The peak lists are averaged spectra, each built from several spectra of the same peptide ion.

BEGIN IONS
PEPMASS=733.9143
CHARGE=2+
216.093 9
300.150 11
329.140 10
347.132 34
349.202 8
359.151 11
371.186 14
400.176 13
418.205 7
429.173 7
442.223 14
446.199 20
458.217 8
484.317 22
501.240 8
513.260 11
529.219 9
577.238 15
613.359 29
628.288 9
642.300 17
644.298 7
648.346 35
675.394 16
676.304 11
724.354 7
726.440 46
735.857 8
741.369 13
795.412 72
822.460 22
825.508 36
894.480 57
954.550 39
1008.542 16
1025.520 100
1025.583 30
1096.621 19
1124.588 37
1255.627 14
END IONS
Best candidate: IDAAAAEVLEPLVR - 99%
Mods: none
Formula: C65H111N17O21
Order not fixed by the main ion series: I1-A3, P11-R14
Assigned peaks: {"300.150": "b(3)", "329.140": "internal-DAAA", "371.186": "b(4)", "442.223": "b(5)", "484.317": "y(4)", "513.260": "b(6)", "613.359": "y(5)", "642.300": "b(7)", "726.440": "y(6)", "741.369": "b(8)", "825.508": "y(7)", "954.550": "y(8)", "1025.583": "y(9)", "1096.621": "y(10)"}

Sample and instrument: Organism of origin: Zea mays. Fragmented by CID.